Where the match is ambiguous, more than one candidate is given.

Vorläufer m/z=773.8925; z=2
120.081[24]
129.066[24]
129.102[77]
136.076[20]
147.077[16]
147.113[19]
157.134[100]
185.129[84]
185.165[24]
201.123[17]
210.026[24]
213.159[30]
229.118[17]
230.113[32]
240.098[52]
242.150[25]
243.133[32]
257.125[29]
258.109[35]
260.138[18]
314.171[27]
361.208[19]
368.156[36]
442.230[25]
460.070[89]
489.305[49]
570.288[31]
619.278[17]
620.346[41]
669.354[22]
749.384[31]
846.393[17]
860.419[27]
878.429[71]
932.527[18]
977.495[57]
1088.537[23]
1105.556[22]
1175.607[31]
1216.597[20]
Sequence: ALEQQVEEMKTQL, 99%
Mods: none; Formula: C65H111N17O24S; Monoisotopic mass: 1545.7709 Da; From protein: Myosin-9 (MYH9, P35579)
Ions assigned:
- 157.134: a2
- 185.129: b2
- 201.123: internal-VE-CO
- 229.118: internal-VE
- 230.113: internal-TQ
- 240.098: internal-EQ-H2O
- 242.150: y2-H2O
- 243.133: y2-NH3
- 257.125: internal-QQ
- 258.109: internal-EQ
- 314.171: b3
- 361.208: y3
- 442.230: b4
- 489.305: y4
- 570.288: b5
- 620.346: y5
- 669.354: b6
- 749.384: y6
- 860.419: y7-H2O
- 878.429: y7
- 977.495: y8
- 1088.537: y9-NH3
- 1105.556: y9
- 1216.597: y10-NH3

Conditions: The sample derives from Homo sapiens. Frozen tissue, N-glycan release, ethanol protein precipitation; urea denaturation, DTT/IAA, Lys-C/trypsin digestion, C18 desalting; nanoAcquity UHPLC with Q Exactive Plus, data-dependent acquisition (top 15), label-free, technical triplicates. Experimental condition: material: lung tissue; clinical group: lung adenocarcinoma tumor; method: nanoLC-MS/MS, Q Exactive Plus, data-dependent, label-free. Fragmentation used: HCD.